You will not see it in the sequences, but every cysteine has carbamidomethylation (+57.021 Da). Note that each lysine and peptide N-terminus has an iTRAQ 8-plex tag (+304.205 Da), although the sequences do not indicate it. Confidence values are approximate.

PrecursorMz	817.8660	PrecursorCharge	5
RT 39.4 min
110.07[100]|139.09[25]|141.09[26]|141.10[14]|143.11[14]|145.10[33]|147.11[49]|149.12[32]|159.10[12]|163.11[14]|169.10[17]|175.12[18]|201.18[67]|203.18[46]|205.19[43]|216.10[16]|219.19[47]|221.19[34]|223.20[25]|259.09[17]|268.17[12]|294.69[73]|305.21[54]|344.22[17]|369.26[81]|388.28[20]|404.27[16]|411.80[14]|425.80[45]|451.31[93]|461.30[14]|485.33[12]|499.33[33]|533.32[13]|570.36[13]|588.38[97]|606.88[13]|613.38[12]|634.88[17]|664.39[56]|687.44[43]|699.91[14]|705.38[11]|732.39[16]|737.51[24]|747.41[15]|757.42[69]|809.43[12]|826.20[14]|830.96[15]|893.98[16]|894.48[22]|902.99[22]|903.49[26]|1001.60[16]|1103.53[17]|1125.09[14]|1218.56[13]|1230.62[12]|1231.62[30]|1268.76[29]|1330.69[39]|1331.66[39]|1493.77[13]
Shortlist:
- KIFTNDADFSGITNDHKPAVSQVVHK (90%)
Mods: only the fixed ones
Chemical formula: C155[13C]28H294N48[15N]4O52
Precursor error: +3.8 ppm
Intensity explained: 52%
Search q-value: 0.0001
Precursor neutral mass: 4084.294 Da
Residues whose order the peaks leave open: T4-N5, S10-G11, I12-D15, H16-K17, P18-V20, S21-V23
Annotation: y1+ 451.31, y2+ 588.38, y2++ 294.69, y3+ 687.44, y3++ 344.22, y6+ 1001.60, y9+ 1268.76, y9++ 634.88, y11+++ 613.38, b1+ 737.51, b1++ 369.26, b2++ 425.80, b3++ 499.33, b5++ 606.88, b6++ 664.39, b7++ 699.91, b8++ 757.42, b9++ 830.96, b11++ 902.99, y2-H2O+ 570.36, b11-H2O++ 893.98, b11-NH3++ 894.48, int(PA) 169.10, int(TN) 216.10, int(PAV) 268.17, immonium H 110.07, b11++ M+1 903.49

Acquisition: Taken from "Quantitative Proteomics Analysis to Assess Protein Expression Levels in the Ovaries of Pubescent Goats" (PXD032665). Derived from Capra hircus. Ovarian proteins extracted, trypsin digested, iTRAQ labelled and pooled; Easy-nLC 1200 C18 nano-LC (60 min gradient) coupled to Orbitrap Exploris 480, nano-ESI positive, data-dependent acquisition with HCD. Recorded for this sample: strain: Anhui white goat; material: ovary; itraq mix: prepubertal and pubertal ovaries. The enzyme used for digestion was trypsin.